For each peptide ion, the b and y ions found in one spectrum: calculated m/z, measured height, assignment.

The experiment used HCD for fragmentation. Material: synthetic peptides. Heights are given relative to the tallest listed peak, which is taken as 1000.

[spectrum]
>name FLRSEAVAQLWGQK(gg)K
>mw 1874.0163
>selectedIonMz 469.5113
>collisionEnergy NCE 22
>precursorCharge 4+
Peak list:
(147.113,30) y1
(259.158,20) y3++
(261.160,50) b2
(287.669,70) y4++
(317.171,60) b5++
(334.522,20) y7+++
(352.690,120) b6++
(358.201,70) y8+++
(380.709,240) y5++
(389.251,70) y2
(391.224,40) y9+++
(402.224,140) b7++
(414.903,10) y10+++
(417.261,10) b3
(437.251,140) y6++
(437.743,240) b8++
(501.280,110) y7++
(501.772,490) b9++
(517.309,140) y3
(536.799,420) y8++
(538.962,110) y13+++
(558.314,220) b10++
(574.331,1000) y4
(576.657,90) y14+++
(586.333,120) y9++
(621.851,60) y10++
(633.336,80) b5
(651.354,10) b11++
(704.373,470) b6
(760.410,420) y5
(803.441,240) b7
(873.494,110) y6
(874.478,160) b8
(1002.537,220) b9
(1115.621,20) b10

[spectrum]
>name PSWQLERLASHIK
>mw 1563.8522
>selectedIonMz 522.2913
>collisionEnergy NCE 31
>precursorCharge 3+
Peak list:
(147.113,120) y1
(185.092,130) b2
(260.197,90) y2
(397.256,20) y3
(412.759,20) y7++
(449.233,20) b7++
(477.280,30) y8++
(484.288,30) y4
(499.230,20) b4
(533.822,80) y9++
(541.293,30) b9++
(555.325,20) y5
(584.809,30) b10++
(597.851,160) y10++
(653.339,120) b11++
(668.409,20) y6
(690.891,570) y11++
(709.881,20) b12++
(734.407,1000) y12++
(824.510,10) y7
(1066.637,20) y9
(1081.579,20) b9
(1168.611,60) b10

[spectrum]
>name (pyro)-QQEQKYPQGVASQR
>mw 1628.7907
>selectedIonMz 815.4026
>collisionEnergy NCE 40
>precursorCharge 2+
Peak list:
(175.119,120) y1
(240.098,480) b2
(303.178,30) y2
(369.140,230) b3
(390.210,50) y3
(421.728,30) y8++
(461.247,90) y4
(497.199,30) b4
(560.315,30) y5
(617.337,130) y6
(745.395,50) y7
(788.357,120) b6
(842.448,1000) y8
(1005.511,310) y9
(1133.606,70) y10
(1261.665,10) y11

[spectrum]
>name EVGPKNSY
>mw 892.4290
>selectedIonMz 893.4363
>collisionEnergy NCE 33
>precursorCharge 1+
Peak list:
(286.140,60) b3
(383.156,70) y3
(511.251,180) y4
(608.304,810) y5
(625.330,210) b6
(665.325,1000) y6
(712.362,250) b7
(764.394,110) y7

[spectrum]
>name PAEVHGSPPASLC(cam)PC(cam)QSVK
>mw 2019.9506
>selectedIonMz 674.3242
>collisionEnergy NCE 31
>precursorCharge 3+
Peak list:
(147.113,50) y1
(169.097,40) b2
(246.181,10) y2
(296.148,10) b6++
(298.140,50) b3
(333.213,40) y3
(339.664,50) b7++
(359.681,180) y6++
(388.190,160) b8++
(397.208,40) b4
(436.717,80) b9++
(439.697,130) y7++
(461.272,50) y4
(472.235,60) b10++
(515.751,150) b11++
(534.267,60) b5
(572.293,30) b12++
(591.289,50) b6
(621.302,70) y5
(672.326,180) y12++
(678.321,350) b7
(718.355,1000) y6
(775.373,50) b8
(878.386,360) y7
(943.463,90) b10
(991.470,70) y8
(1030.495,140) b11
(1078.502,130) y9
(1143.579,130) b12
(1149.539,60) y10
(1246.592,40) y11
(1343.645,10) y12

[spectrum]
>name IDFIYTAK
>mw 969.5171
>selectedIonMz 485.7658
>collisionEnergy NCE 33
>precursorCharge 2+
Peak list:
(147.113,340) y1
(218.150,320) y2
(229.118,570) b2
(319.198,640) y3
(376.187,440) b3
(482.261,980) y4
(595.345,390) y5
(742.413,840) y6
(857.440,1000) y7

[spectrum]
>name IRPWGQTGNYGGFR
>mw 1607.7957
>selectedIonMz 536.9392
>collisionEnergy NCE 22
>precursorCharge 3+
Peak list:
(175.119,70) y1
(270.192,340) b2
(300.150,200) y5++
(305.677,20) b5++
(322.187,20) y2
(357.172,80) y6++
(369.706,380) b6++
(379.209,140) y3
(385.683,40) y7++
(420.230,350) b7++
(436.230,1000) y4
(448.741,220) b8++
(500.236,120) y9++
(505.762,350) b9++
(553.325,130) b4
(587.294,420) b10++
(599.294,510) y5
(610.346,130) b5
(615.804,60) b11++
(670.313,350) y12++
(713.337,340) y6
(738.405,310) b6
(748.363,150) y13++
(770.358,390) y7
(839.452,100) b7
(871.406,220) y8
(896.474,90) b8
(1010.517,140) b9

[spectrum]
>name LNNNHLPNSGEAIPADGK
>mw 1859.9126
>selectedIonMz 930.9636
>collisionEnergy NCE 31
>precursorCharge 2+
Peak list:
(147.113,20) y1
(204.134,160) y2
(319.161,150) y3
(390.198,50) y4
(456.220,30) b4
(487.251,1000) y5
(593.279,240) b5
(595.781,20) b11++
(600.335,40) y6
(631.300,20) b12++
(671.372,20) y7
(706.363,440) b6
(1155.564,220) y12
(1261.592,120) b12
(1268.648,30) y13
(1374.676,210) b13

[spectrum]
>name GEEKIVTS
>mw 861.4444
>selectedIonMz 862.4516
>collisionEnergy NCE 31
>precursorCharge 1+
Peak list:
(187.071,140) b2
(316.114,160) b3
(444.209,280) b4
(547.345,50) y5
(557.293,1000) b5
(656.361,510) b6
(676.388,40) y6
(757.409,140) b7

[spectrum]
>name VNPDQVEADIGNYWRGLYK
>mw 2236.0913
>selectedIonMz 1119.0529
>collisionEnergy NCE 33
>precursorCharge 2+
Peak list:
(147.113,241) y1
(214.119,896) b2
(310.176,586) y2
(426.198,138) b4
(480.282,345) y4
(554.257,483) b5
(636.383,207) y5
(653.325,379) b6
(782.368,103) b7
(822.462,241) y6
(853.405,69) b8
(906.457,69) y15++
(964.469,207) b17++
(985.525,241) y7
(1012.497,414) y17++
(1099.568,172) y8
(1156.590,1000) y9
(1269.674,896) y10
(1384.701,310) y11
(1455.738,345) y12
(1584.781,345) y13
(1683.849,69) y14

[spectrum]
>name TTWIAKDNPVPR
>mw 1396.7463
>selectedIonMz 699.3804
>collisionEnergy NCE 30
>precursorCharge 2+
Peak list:
(175.119,29) y1
(203.103,88) b2
(272.172,294) y2
(389.182,294) b3
(413.233,29) y7++
(448.751,118) y8++
(468.293,147) y4
(502.266,118) b4
(505.293,147) y9++
(582.336,412) y5
(598.333,559) y10++
(648.857,147) y11++
(697.363,353) y6
(816.425,118) b7
(825.458,412) y7
(896.495,1000) y8
(930.468,29) b8
(1009.579,412) y9
(1195.658,177) y10

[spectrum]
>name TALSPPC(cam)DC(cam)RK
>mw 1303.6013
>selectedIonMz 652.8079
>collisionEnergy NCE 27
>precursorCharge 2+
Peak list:
(173.092,190) b2
(286.176,170) b3
(373.208,160) b4
(418.181,30) y6++
(463.245,80) y3
(466.707,1000) y7++
(470.261,20) b5
(510.223,390) y8++
(566.766,190) y9++
(602.284,40) y10++
(738.302,10) y5
(835.355,130) y6
(842.371,10) b8
(932.408,660) y7
(1019.440,220) y8
(1132.524,50) y9